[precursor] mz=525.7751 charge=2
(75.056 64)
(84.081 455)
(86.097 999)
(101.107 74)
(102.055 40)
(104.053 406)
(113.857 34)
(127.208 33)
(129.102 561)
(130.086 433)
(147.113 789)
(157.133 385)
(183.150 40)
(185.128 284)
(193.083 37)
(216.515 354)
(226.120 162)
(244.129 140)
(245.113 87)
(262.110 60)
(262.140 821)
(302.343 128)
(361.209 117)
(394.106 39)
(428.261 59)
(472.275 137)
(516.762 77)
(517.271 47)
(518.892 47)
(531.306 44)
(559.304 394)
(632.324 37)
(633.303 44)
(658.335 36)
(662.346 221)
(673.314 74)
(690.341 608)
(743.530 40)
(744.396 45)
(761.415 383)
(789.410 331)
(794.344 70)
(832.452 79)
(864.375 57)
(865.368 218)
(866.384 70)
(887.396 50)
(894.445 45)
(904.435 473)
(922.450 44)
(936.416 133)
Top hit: RITGMMVDK
Conf.: secure
PTMs: none
Molecular formula: C43H79N13O13S2
Calculated mass: 1049.5362 Da
Precursor error: -0.5 ppm
Explained intensity: 72%
Backbone bonds with an ion: 6 of 8
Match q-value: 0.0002
Order not shown by the fragments: I2-G4
What each peak is: K-NH3 immonium at 84.08, L/I immonium at 86.10, K immonium at 101.11, M immonium at 104.05, y1-H2O at 129.10, y1-NH3 at 130.09, y1 at 147.11, y2-H2O at 244.13, y2-NH3 at 245.11, y2 at 262.14, y3 at 361.21, b4 at 428.26, a5 at 531.31, b5 at 559.30, a6 at 662.35, b6-NH3 at 673.31, b6 at 690.34, a7 at 761.42, b7 at 789.41, y8 at 894.45, b8 at 904.44

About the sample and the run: The sample under study is from Giardia duodenalis assemblage B. Sample details: strain: WBC6; material: trophozoites; genotype: wild type (untransfected); medium: modified TYI-S-33. Enzyme used for proteolysis: trypsin. The spectra come from Q Exactive HF, and fragmentation was by HCD.